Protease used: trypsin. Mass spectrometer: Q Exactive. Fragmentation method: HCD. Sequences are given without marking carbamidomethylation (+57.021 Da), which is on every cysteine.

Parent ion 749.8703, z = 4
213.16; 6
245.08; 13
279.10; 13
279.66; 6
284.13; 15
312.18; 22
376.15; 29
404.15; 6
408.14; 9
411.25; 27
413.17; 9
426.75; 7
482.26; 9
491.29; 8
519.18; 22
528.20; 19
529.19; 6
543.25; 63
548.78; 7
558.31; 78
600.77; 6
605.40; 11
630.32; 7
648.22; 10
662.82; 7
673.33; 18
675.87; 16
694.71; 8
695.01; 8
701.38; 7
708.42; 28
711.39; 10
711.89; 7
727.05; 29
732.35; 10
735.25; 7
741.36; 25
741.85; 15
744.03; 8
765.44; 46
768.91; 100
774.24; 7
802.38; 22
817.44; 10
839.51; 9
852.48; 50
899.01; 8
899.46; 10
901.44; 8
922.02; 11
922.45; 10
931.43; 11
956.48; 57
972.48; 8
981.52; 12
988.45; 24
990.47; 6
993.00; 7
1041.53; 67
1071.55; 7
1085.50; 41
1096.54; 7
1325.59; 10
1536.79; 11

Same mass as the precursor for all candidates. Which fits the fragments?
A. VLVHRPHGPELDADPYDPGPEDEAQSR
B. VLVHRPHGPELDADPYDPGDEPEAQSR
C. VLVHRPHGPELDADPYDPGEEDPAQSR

C, peptide VLVHRPHGPELDADPYDPGEEDPAQSR.

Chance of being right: 99%
Assignments:
m/z 213.16: b2
m/z 245.08: ED internal
m/z 279.10: YD internal
m/z 279.66: y5++
m/z 284.13: GPE internal
m/z 376.15: DPY internal
m/z 411.25: b7-H2O++
m/z 528.20: PGEED internal
m/z 543.25: y10++
m/z 558.31: y5
m/z 600.77: y11++
m/z 605.40: b5
m/z 673.33: y6
m/z 675.87: b12++
m/z 711.39: b13++
m/z 732.35: b20+++
m/z 768.91: b14++
m/z 802.38: y7
m/z 817.44: b15++
m/z 839.51: b7
m/z 931.43: y8
m/z 956.48: b17++
m/z 988.45: y9
m/z 1085.50: y10
m/z 1536.79: b14